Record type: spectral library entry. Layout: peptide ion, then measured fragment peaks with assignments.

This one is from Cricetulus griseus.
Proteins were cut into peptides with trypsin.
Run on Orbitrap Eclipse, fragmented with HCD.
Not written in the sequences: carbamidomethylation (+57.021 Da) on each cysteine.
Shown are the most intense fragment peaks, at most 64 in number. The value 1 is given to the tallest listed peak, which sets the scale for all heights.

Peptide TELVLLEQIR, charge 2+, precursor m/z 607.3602
129.102  0.16
143.117  0.08
147.113  0.08
169.133  0.10
175.119  0.18 "y1+"
197.128  0.14
199.180  0.74
203.102  0.23 "a2+"
214.155  0.19
215.139  0.07
227.174  0.17
231.097  0.69 "b2+"
242.149  0.21
243.134  0.14
246.156  0.13
259.092  0.10
261.090  0.10
261.156  0.10
344.181  0.31 "b3+"
345.225  0.11
355.235  0.10
356.165  0.10
387.714  0.09
390.133  0.10
416.263  0.08 "y3+"
419.204  0.15
443.248  0.08 "b4+"
467.278  0.29
476.265  0.66
518.295  0.10
545.300  0.16 "y4+"
548.245  0.51
589.348  0.13
646.372  0.72
647.339  0.07
658.385  0.35 "y5+"
661.329  1.00
676.318  0.07
676.819  0.12
718.371  0.18
733.357  0.10
746.416  0.14
761.396  0.41
771.471  0.73 "y6+"
774.412  0.63
787.880  0.08
788.379  0.16
848.427  0.61
849.409  0.28
870.537  0.35 "y7+"
875.453  0.09
901.460  0.08
903.452  0.67
919.464  0.39
933.549  0.14
962.498  0.10
963.522  0.08
974.496  0.22
983.618  0.35 "y8+"
1030.500  0.11
1048.508  0.25
1091.520  0.12
1220.581  0.10
1233.566  0.19
Conf.: confident, 99%